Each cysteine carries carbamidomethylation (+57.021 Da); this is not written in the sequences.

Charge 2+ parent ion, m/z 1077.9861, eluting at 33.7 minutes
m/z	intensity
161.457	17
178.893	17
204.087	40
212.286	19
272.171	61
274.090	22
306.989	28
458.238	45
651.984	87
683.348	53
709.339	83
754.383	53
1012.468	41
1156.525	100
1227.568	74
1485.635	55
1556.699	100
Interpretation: GAASGPSAAEEAGSEEAGPAGEPR (0.90)
Mods: none
Protein: Potassium/sodium hyperpolarization-activated cyclic nucleotide-gated channel 2 (Hcn2, O88703)
Protein's organism: Mus musculus
Neutral mass: 2153.958 Da
Order not fixed by the main ion series: G1-A8, G13-S14, G18-A20, G21-E22, P23-R24
Matched peaks:
y2: 272.171
y4: 458.238
y7: 683.348
y8: 754.383
y10: 1012.468
y12: 1156.525
y13: 1227.568
y15: 1485.635
y16: 1556.699

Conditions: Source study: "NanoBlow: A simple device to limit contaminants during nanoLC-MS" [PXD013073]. The sample derives from Mus musculus. Conditions of this sample: material: brain tryptic digest; dose: 100 ng peptide injected. The protease here was trypsin. The spectra come from Q Exactive, and fragmentation was by HCD.